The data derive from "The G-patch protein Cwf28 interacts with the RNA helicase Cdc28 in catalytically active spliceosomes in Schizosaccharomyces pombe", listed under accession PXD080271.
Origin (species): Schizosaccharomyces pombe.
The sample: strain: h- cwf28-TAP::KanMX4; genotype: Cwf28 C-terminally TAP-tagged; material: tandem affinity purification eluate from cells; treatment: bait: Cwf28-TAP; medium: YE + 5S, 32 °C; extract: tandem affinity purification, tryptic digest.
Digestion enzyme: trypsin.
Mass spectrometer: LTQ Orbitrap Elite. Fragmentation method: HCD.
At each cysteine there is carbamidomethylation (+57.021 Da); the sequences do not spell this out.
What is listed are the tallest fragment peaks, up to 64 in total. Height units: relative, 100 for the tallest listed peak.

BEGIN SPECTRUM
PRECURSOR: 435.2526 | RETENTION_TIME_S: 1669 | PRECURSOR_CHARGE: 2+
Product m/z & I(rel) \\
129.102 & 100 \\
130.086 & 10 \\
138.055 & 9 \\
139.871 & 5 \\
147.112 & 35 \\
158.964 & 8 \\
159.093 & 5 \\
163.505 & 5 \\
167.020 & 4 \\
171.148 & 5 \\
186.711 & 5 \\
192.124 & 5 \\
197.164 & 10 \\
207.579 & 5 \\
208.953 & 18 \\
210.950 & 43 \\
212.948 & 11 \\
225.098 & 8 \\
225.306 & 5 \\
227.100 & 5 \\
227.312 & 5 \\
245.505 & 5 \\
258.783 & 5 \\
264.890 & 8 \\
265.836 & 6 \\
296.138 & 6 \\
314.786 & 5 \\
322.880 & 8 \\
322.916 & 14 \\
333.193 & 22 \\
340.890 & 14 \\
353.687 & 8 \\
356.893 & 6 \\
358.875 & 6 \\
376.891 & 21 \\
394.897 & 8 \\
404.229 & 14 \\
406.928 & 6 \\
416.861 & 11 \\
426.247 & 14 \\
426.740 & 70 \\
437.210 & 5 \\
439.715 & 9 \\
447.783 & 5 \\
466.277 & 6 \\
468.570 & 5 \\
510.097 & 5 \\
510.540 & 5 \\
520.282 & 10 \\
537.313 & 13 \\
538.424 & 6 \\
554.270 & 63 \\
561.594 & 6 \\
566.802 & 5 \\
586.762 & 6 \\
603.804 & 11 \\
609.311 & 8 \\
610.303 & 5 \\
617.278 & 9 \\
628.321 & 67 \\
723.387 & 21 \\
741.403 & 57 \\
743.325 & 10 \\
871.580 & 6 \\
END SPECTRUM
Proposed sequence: KISHAWK
Estimated confidence: 99%
Modified residues: none
Theoretical neutral mass: 868.4919 Da
Error: -1.5 ppm
Explained intensity: 51%
Bonds covered: 5 of 6
Protein: Pre-mRNA-splicing factor cdc5 (cdc5, P39964)
Position in protein: 696-702
Measured neutral mass: 868.491 Da
Assignments: y1 (147.112), y2 (333.193), y3 (404.229), y5 (628.321), y6 (741.403), b4 (466.277), b5 (537.313), b6 (723.387), y1-H2O (129.102), y1-NH3 (130.086), y5-H2O (610.303), b5-NH3 (520.282), b6-NH3++ (353.687), p-H2O++ (426.247), p-NH3++ (426.740), internal SHA (296.138), imm(W) (159.093)